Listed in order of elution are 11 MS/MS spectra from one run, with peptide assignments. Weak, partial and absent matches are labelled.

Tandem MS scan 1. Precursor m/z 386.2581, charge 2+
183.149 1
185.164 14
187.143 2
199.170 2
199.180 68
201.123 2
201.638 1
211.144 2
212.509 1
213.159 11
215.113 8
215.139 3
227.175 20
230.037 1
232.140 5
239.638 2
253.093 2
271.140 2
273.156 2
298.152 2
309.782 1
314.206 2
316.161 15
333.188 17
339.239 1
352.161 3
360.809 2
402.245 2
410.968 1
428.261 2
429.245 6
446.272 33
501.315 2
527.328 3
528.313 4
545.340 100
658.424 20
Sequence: IIVLTGR
Match probability: 99%
Residues the ladder does not order: G6-R7
Annotated peaks: 232.140: y2 +GR; 333.188: y3 +T; 446.272: y4 +L; 545.340: y5 +V; 658.424: y6 +I; 227.175: b2 +II; 215.113: y2-NH3; 316.161: y3-NH3; 428.261: y4-H2O; 429.245: y4-NH3; 527.328: y5-H2O; 528.313: y5-NH3; 199.180: a2; 185.164: IV-CO internal; 187.143: LT-CO internal; 213.159: IV internal; 215.139: LT internal; 314.206: VLT internal

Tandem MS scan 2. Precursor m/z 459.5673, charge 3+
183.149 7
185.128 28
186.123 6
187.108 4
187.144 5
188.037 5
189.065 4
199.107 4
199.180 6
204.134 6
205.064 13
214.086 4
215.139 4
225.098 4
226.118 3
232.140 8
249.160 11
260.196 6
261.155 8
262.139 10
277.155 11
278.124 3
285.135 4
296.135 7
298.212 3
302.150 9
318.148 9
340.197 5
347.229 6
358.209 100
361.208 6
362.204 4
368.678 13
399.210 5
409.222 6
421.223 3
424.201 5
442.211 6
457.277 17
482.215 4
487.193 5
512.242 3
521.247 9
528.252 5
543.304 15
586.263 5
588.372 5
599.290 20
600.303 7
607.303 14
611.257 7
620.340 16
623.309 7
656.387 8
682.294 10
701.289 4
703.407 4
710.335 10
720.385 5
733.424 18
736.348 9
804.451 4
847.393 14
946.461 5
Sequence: IGM[Oxidation]IVHSFDVDK
Match probability: 90%
Residues the ladder does not order: I1-M3, F8-D9, D11-K12
Annotated peaks: 262.139: y2 +DK; 361.208: y3 +V; 623.309: y5 +FD; 710.335: y6 +S; 847.393: y7 +H; 424.201: y7²⁺; 946.461: y8 +V; 318.148: b3 +IGM[Oxidation]
Probable co-eluting peptide: ALLYVPGGK, 2+, precursor 459.27. Ions: 185.128: b2; 204.134: y2; 261.155: y3; 298.212: b3; 358.209: y4; 457.277: y5; 620.340: y6; 733.424: y7

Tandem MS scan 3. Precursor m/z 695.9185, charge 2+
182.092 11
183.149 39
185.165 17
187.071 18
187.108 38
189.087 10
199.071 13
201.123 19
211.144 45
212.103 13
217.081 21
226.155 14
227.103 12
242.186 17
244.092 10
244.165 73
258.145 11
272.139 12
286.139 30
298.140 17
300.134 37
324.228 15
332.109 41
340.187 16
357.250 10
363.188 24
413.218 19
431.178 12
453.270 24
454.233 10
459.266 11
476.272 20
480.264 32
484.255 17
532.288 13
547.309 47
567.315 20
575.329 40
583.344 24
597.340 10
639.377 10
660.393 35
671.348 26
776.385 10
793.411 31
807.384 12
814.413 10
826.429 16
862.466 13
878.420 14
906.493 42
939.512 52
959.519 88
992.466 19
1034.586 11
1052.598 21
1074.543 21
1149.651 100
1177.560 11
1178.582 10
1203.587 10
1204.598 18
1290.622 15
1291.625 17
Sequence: LKPLLENPEIPK
Match probability: 99%
Residues the ladder does not order: E6-N7, P8-E9, P11-K12
Annotated peaks: 244.165: y2 +PK; 357.250: y3 +I; 583.344: y5 +PE; 826.429: y7 +EN; 939.512: y8 +L; 1052.598: y9 +L; 1149.651: y10 +P; 575.329: y10²⁺; 639.377: y11²⁺ +K; 242.186: b2 +LK; 1034.586: b9; 226.155: y2-H2O; 324.228: PLL internal; 340.187: PEI internal; 453.270: PLLE internal; 567.315: PLLEN internal

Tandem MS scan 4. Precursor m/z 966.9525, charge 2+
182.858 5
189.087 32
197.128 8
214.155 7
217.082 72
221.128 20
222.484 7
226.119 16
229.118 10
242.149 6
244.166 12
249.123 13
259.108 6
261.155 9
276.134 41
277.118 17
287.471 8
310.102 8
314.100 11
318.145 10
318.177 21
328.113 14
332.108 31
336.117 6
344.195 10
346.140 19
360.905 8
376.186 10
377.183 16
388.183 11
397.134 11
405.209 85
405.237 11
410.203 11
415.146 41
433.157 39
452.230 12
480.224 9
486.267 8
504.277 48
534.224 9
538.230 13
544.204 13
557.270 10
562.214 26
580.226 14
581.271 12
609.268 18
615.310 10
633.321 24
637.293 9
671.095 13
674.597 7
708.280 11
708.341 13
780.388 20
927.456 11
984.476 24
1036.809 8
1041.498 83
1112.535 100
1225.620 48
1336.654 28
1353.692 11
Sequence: SEDTFQIAGGFFEVSGNK
Match probability: 99%
Residues the ladder does not order: S1-E2, N17-K18
Annotated peaks: 261.155: y2 +NK; 318.177: y3 +G; 405.209: y4 +S; 504.277: y5 +V; 633.321: y6 +E; 780.388: y7 +F; 927.456: y8 +F; 984.476: y9 +G; 1041.498: y10 +G; 1112.535: y11 +A; 1225.620: y12 +I; 217.082: b2 +SE; 332.108: b3 +D; 433.157: b4 +T; 580.226: b5 +F; 708.280: b6 +Q; 388.183: y4-NH3; 486.267: y5-H2O; 615.310: y6-H2O; 1336.654: y13-NH3; 314.100: b3-H2O; 415.146: b4-H2O; 562.214: b5-H2O; 189.087: a2; 214.155: QI-CO internal; 221.128: TF-CO internal; 229.118: EV internal; 242.149: QI internal; 249.123: TF internal; 259.108: FE-H2O internal; 276.134: FQ internal; 277.118: FE internal; 376.186: FEV internal; 377.183: TFQ internal

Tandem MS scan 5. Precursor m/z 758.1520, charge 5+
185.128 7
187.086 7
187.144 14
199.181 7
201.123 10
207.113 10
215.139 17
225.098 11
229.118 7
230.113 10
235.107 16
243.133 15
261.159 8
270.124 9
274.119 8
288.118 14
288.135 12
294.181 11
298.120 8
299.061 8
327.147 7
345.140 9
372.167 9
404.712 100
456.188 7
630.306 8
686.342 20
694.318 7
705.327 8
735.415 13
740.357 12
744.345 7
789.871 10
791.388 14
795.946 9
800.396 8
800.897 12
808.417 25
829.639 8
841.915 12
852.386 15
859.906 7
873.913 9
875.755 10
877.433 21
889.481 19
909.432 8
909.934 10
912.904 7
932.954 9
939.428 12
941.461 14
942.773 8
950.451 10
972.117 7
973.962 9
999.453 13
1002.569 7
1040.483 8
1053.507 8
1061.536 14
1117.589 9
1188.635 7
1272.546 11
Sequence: SAEWSALESHYQDISHQAM[Oxidation]IDLFSTDPNRHER
Match probability: 60%
Annotated peaks: 808.417: y6; 404.712: y6²⁺; 686.342: y11²⁺; 800.396: y13²⁺ +ID; 873.913: y14²⁺ +M[Oxidation]; 909.432: y15²⁺ +A; 942.773: y23³⁺; 288.118: b3 +SAE; 791.388: y6-NH3; 841.915: y14-CH4SO²⁺; 877.433: y15-CH4SO²⁺; 456.188: b4-H2O; 800.897: y13²⁺ iso1; 909.934: y15²⁺ iso1
Probable co-eluting peptide: ANSGHTGGSLGM[Oxidation]ADIFTALYFK, 3+, precursor 758.70. Ions: 294.181: y2; 889.481: y7; 939.428: b11; 1002.569: y8; 1117.589: y9; 1188.635: y10

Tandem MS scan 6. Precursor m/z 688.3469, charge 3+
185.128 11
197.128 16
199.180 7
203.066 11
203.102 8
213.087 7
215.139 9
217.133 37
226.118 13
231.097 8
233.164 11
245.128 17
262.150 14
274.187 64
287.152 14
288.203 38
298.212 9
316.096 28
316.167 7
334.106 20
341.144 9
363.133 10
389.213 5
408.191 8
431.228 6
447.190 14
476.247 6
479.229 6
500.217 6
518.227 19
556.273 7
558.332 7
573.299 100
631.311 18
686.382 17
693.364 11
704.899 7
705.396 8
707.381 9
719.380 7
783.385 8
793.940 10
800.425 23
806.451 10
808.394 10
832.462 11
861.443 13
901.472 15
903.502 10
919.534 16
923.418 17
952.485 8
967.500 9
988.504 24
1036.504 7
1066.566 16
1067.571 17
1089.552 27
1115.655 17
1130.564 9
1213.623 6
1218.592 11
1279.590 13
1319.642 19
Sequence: LEALGM[Oxidation]ETIDIPAFEELR
Match probability: 90%
Residues the ladder does not order: L1-M6, E7-I9, D10-I11, P12-A13, F14-E16, L17-R18
Annotated peaks: 288.203: y2 +LR; 693.364: y5 +FEE; 861.443: y7 +PA; 431.228: y7²⁺; 1089.552: y9 +DI; 631.311: b6; 215.139: a2

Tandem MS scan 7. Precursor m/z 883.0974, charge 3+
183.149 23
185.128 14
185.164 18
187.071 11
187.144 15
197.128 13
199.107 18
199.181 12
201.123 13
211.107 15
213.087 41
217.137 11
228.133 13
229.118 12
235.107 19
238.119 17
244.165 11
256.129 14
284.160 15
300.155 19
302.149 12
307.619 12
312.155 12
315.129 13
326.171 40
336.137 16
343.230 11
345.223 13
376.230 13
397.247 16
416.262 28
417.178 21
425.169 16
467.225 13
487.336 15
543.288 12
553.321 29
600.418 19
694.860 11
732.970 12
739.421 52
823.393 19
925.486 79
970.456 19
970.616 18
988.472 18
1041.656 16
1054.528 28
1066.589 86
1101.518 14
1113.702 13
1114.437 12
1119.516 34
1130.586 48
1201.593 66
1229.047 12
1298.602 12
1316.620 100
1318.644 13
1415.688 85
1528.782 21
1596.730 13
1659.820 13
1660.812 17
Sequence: GPTGTAGEIGFMIVDFEGESVHAGIR
Match probability: 90%
Residues the ladder does not order: G1-T3, G4-F11, G18-E19, S20-V21, G24-R26
Annotated peaks: 345.223: y3 +GIR; 416.262: y4 +A; 553.321: y5 +H; 739.421: y7 +SV; 925.486: y9 +GE; 1054.528: y10 +E; 1201.593: y11 +F; 1316.620: y12 +D; 1415.688: y13 +V; 1528.782: y14 +I; 1659.820: y15 +M; 256.129: b3 +GPT; 988.472: b11; 1119.516: b12 +M; 1298.602: y12-H2O; 238.119: b3-H2O; 467.225: b6-H2O; 823.393: b10-H2O; 970.456: b11-H2O; 1101.518: b12-H2O; 228.133: a3; 187.071: GE internal; 199.107: PT internal; 300.155: GEI internal; 336.137: GFM internal; 1660.812: y15 iso1

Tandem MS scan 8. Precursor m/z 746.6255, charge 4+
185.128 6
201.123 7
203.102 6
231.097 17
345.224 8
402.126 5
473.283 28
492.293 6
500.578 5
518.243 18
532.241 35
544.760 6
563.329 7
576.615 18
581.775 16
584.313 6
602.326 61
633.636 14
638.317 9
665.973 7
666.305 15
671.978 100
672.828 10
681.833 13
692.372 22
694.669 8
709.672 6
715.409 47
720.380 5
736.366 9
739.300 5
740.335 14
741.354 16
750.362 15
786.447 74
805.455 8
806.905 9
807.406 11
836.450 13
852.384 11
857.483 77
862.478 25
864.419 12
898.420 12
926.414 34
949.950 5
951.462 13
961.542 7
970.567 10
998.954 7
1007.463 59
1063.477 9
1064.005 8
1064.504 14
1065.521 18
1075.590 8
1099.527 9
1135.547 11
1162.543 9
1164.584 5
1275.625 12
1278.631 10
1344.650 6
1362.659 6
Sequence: RYEAYGWHVLSHIDGNDLAAIEQAVR
Match probability: 99%
Residues the ladder does not order: R1-G6, G15-N16, A24-R26
Annotated peaks: 345.224: y3 +AVR; 473.283: y4 +Q; 602.326: y5 +E; 715.409: y6 +I; 786.447: y7 +A; 857.483: y8 +A; 970.567: y9 +L; 740.335: b6; 926.414: b7 +W; 1063.477: b8 +H; 532.241: b8²⁺; 1162.543: b9 +V; 581.775: b9²⁺; 1275.625: b10 +L; 638.317: b10²⁺; 1362.659: b11 +S; 681.833: b11²⁺; 750.362: b12²⁺ +H; 500.578: b12³⁺; 806.905: b13²⁺ +I; 864.419: b14²⁺ +D; 576.615: b14³⁺; 949.950: b16²⁺ +GN; 633.636: b16³⁺; 1007.463: b17²⁺ +D; 671.978: b17³⁺; 1064.005: b18²⁺ +L; 709.672: b18³⁺; 1099.527: b19²⁺ +A; 584.313: y5-H2O; 1344.650: b11-H2O; 672.828: b11-H2O²⁺; 741.354: b12-H2O²⁺; 998.954: b17-NH3²⁺; 898.420: a7; 185.128: LA internal; 201.123: LS internal; 402.126: DGND internal; 807.406: b13²⁺ iso1; 1064.504: b18²⁺ iso1

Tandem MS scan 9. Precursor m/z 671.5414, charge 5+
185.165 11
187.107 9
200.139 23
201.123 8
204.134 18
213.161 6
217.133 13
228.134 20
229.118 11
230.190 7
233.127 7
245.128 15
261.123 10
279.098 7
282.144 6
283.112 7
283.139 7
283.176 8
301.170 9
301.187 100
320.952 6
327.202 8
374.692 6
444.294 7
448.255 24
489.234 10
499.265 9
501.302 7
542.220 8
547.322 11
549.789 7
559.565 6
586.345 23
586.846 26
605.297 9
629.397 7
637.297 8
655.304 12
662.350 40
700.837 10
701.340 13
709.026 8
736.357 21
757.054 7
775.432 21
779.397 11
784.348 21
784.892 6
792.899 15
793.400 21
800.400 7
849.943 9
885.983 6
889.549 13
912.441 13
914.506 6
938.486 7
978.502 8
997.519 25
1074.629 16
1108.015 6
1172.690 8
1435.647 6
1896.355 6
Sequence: TTDHSLEKPYIDALIKEWQM[Oxidation]YLDVFPGK
Match probability: 99%
Residues the ladder does not order: T1-S5, P9-D12, I15-Q19, M20-Y21, G27-K28
Annotated peaks: 204.134: y2 +GK; 301.187: y3 +P; 448.255: y4 +F; 547.322: y5 +V; 662.350: y6 +D; 775.432: y7 +L; 542.220: b5; 655.304: b6 +L; 784.348: b7 +E; 912.441: b8 +K; 700.837: b12²⁺; 736.357: b13²⁺ +A; 792.899: b14²⁺ +L; 757.054: b19³⁺; 187.107: y2-NH3; 283.176: y3-H2O; 637.297: b6-H2O; 201.123: SL internal; 217.133: FP-CO internal; 229.118: ID internal; 233.127: PY-CO internal; 245.128: FP internal; 261.123: PY internal; 489.234: PYID internal; 701.340: b12²⁺ iso1; 793.400: b14²⁺ iso1

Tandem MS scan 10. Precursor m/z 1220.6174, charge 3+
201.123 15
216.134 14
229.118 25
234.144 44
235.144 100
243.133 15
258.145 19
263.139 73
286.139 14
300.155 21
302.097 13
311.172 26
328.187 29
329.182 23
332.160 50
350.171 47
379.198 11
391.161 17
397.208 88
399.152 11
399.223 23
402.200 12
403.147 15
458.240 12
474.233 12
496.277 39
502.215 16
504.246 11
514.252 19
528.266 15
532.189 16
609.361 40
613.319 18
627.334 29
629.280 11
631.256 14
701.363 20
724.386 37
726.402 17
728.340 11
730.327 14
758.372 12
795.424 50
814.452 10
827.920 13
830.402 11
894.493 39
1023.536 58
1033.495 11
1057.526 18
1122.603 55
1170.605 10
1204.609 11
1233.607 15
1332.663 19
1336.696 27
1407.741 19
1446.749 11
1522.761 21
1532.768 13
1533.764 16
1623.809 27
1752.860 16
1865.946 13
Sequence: YVSLGAFDAGLTGKDWIIETDADVVEVADLVYSK
Match probability: 99%
Residues the ladder does not order: Y1-V2, L4-G13, K14-I17, D23-V24, S33-K34
Annotated peaks: 234.144: y2 +SK; 397.208: y3 +Y; 496.277: y4 +V; 609.361: y5 +L; 724.386: y6 +D; 795.424: y7 +A; 894.493: y8 +V; 1023.536: y9 +E; 1122.603: y10 +V; 1336.696: y12 +DV; 1407.741: y13 +A; 1522.761: y14 +D; 1623.809: y15 +T; 1752.860: y16 +E; 1865.946: y17 +I; 1204.609: y21²⁺; 263.139: b2 +YV; 350.171: b3 +S; 216.134: y2-H2O; 379.198: y3-H2O; 332.160: b3-H2O; 235.144: a2; 201.123: SL internal; 229.118: VE internal; 243.133: IE internal; 258.145: SLG internal; 286.139: ADV internal; 300.155: EVA internal; 302.097: DAD internal; 328.187: VVE internal; 329.182: SLGA internal; 391.161: GAFD internal; 399.223: VEVA internal; 402.200: TGKD internal; 403.147: TDAD internal

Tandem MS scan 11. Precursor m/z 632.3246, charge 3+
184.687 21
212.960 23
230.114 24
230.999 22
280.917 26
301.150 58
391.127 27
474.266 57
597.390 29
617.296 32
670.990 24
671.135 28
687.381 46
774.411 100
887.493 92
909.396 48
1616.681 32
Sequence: M[Oxidation]DGAIIYEVLSNVGLER
Match probability: 90%
Residues the ladder does not order: M1-A4, Y7-E8, N12-V13, G14-R17
Annotated peaks: 474.266: y4; 687.381: y6 +NV; 774.411: y7 +S; 887.493: y8 +L; 391.127: b4; 617.296: b6 +II; 909.396: b8 +YE; 301.150: SNV internal

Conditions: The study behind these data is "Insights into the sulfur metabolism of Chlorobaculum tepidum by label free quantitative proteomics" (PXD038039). Biological source: Chlorobaculum tepidum TLS. The sample: material: whole cell lysate; time: 20 hours post incubation. The peptides result from digestion with trypsin. Fragmentation = HCD.